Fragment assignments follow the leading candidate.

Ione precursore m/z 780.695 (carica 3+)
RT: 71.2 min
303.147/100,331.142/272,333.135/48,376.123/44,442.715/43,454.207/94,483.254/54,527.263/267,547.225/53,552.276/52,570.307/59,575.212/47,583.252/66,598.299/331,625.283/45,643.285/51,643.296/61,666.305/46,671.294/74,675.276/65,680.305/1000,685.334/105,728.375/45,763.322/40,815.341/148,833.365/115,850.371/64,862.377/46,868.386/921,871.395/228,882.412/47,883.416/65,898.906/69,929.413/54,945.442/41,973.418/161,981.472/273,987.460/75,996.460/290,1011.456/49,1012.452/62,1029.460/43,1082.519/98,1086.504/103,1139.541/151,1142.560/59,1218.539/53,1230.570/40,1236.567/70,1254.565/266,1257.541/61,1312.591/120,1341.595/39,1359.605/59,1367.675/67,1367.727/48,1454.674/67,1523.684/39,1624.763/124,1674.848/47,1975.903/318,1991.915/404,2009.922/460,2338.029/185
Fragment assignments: [(680.305, "y5"), (868.386, "y7"), (2009.922, "y18"), (1991.915, "y18-H2O"), (598.299, "b6"), (996.460, "y18-H2O++"), (981.472, "y8"), (331.142, "b3"), (527.263, "b5"), (1254.565, "y11"), (973.418, "b9"), (1139.541, "y10"), (685.334, "b7"), (1086.504, "b10"), (303.147, "a3"), (1082.519, "y9"), (454.207, "y3"), (1236.567, "y11-H2O"), (1454.674, "b14-H2O"), (583.252, "y4"), (850.371, "y7-H2O"), (570.307, "a6"), (1359.605, "b13"), (483.254, "internal PVASQ"), (643.285, "internal PVASQC[Carbamidomethyl]"), (1341.595, "b13-H2O")]
Likeliest peptide: C[Carbamidomethyl]GIPVASQC[Carbamidomethyl]IDGTLSTPEC[Carbamidomethyl]FK (near certain, 99%)
Chemical formula: C98H158N26O34S3; Calculated mass: 2339.0596 Da; Matched intensity: 67%; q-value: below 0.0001; Measured neutral mass: 2339.063 Da

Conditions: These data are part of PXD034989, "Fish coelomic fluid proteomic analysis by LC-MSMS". Digest: trypsin. Run on timsTOF Pro.